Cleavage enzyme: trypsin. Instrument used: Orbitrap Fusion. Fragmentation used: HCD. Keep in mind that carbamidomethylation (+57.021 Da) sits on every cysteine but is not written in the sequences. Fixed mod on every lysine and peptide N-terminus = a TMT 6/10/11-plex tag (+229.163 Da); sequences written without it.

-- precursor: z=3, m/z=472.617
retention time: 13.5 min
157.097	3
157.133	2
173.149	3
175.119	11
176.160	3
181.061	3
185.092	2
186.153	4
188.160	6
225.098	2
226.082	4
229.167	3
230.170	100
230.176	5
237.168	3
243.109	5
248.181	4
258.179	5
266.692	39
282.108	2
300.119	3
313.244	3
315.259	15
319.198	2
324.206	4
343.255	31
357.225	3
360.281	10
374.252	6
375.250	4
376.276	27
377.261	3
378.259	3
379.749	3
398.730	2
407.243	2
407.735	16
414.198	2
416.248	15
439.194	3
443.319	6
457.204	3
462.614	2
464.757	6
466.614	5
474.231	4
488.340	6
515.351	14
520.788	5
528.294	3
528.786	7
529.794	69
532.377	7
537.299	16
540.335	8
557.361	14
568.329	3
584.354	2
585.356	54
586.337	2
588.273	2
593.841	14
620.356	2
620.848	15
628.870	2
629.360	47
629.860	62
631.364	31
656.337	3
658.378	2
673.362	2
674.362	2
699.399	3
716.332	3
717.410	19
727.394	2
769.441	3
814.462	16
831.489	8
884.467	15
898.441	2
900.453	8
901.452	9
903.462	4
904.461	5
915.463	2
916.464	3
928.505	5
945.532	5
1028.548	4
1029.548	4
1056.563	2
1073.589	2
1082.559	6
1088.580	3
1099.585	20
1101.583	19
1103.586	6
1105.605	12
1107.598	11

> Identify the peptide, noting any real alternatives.
LQNPSDRK
ID confidence: 99%

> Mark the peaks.
230.17	tag ion
258.18	y2-NH3++
266.69	y2++
282.11	int PSD-H2O
300.12	int PSD
315.26	a1+
324.21	y3++
343.26	b1+
376.28	y1+
407.24	y5-H2O++
407.74	y5-NH3++
416.25	y5++
443.32	a2+
464.76	y6-NH3++
466.61	p-H2O+++
515.35	y2-NH3+
520.79	b7++
528.29	y7-H2O++
528.79	y7-NH3++
532.38	y2+
537.30	y7++
557.36	a3+
568.33	b3-NH3+
585.36	b3+
717.41	y4-NH3+
769.44	b5+
814.46	y5-NH3+
831.49	y5+
884.47	b6+
928.51	y6-NH3+
945.53	y6+
1056.56	y7-NH3+
1073.59	y7+

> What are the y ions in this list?
y1, y2, y3, y5, y6 and y7.

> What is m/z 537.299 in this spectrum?
m/z 537.299, ion y7++, the last 7 residues (QNPSDRK), charge 2+.

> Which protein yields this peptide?
Vesicle-associated membrane protein-associated protein A (Vapa, Q9Z270), residues 39 to 46.

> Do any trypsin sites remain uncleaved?
1, after R7.